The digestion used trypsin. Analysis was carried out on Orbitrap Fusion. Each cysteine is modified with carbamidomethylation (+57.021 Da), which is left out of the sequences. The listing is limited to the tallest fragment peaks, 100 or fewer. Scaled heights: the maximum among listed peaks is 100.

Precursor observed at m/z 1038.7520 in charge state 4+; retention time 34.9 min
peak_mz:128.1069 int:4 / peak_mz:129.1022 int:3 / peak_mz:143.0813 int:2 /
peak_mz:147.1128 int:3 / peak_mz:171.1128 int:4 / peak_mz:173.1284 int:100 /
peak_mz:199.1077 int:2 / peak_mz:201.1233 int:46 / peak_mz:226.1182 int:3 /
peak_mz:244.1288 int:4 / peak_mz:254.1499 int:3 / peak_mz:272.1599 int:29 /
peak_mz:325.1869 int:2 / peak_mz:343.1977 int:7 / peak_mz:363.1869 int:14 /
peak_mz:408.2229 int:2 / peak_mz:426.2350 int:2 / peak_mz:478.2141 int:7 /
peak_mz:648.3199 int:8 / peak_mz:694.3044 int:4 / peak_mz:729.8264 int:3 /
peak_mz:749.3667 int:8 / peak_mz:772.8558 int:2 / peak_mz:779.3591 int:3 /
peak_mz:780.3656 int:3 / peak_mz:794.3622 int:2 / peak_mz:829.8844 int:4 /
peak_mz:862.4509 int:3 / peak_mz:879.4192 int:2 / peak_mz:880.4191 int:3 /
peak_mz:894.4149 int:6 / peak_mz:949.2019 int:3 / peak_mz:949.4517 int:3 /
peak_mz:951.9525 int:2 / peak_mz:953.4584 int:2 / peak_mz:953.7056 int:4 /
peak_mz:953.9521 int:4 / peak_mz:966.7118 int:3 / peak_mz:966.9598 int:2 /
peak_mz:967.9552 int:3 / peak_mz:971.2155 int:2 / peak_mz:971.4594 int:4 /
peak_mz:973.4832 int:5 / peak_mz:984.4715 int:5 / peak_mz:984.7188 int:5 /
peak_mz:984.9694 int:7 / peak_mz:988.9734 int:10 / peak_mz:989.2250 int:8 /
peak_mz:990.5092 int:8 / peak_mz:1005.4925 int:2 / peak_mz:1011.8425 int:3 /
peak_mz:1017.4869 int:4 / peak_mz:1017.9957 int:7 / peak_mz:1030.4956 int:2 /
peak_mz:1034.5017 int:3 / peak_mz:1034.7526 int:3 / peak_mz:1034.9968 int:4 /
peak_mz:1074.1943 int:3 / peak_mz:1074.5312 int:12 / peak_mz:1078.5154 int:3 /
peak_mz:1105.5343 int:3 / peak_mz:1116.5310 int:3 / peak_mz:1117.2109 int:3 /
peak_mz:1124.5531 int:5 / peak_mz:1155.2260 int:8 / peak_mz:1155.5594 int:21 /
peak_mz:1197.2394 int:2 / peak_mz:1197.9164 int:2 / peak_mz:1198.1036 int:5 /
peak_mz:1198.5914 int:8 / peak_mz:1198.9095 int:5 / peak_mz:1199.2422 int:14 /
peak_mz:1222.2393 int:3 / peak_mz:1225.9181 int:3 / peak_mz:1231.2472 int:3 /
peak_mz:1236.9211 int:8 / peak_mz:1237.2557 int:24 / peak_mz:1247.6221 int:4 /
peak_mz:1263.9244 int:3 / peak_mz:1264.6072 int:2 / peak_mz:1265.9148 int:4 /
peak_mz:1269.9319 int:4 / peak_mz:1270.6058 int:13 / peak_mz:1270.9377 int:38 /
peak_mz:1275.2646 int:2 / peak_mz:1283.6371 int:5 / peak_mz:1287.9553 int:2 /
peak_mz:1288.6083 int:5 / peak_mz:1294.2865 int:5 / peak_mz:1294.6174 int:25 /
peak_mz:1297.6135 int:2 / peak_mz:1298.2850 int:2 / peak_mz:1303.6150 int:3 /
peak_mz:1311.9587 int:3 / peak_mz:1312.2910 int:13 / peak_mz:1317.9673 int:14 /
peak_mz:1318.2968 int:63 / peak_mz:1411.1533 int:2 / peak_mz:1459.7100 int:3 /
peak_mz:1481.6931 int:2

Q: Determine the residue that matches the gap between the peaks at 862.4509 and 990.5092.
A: The step is 128.0583; glutamine (Q) has residue mass 128.0586 and matches it.

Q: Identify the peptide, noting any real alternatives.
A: TVAATNMNETSSRSHAVFTIVFTQRCHDQLTGLDSEK - 99%

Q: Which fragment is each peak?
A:
147.1128 → y1
363.1869 → y3
478.2141 → y4
648.3199 → y6
749.3667 → y7
862.4509 → y8
990.5092 → y9
1105.5343 → y10
894.4149 → y15²⁺
967.9552 → y16²⁺
1017.4869 → y17²⁺
1124.5531 → y19²⁺
1247.6221 → y21²⁺
1074.1943 → y28³⁺
1117.2109 → y29³⁺
1155.2260 → y30³⁺
1198.9095 → y31³⁺
1236.9211 → y32³⁺
1270.6058 → y33³⁺
1294.2865 → y34³⁺
1317.9673 → y35³⁺
201.1233 → b2
272.1599 → b3
343.1977 → b4
794.3622 → b15²⁺
829.8844 → b16²⁺
879.4192 → b17²⁺
129.1022 → y1-H2O
973.4832 → y9-NH3
254.1499 → b3-H2O
325.1869 → b4-H2O
426.2350 → b5-H2O
173.1284 → a2
1034.5017 → parent-NH3⁴⁺
143.0813 → AA internal
171.1128 → VA internal
226.1182 → AAT-H2O internal
244.1288 → AAT internal
1017.9957 → y17²⁺ M+1
1034.7526 → parent-NH3⁴⁺ M+1
1034.9968 → parent-NH3⁴⁺ M+2
1074.5312 → y28³⁺ M+1
1155.5594 → y30³⁺ M+1
1199.2422 → y31³⁺ M+1
1237.2557 → y32³⁺ M+1
1270.9377 → y33³⁺ M+1
1318.2968 → y35³⁺ M+1

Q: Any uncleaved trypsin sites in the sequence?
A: 2: after R13 and R25.

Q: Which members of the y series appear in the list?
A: y1, y3, y4, y6, y7, y8, y9, y10, y15, y16, y17, y19, y21, y28, y29, y30, y31, y32, y33, y34 and y35.

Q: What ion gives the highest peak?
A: The m/z 173.1284 peak is a2, meaning the first 2 residues (TV), charge 1+, minus CO.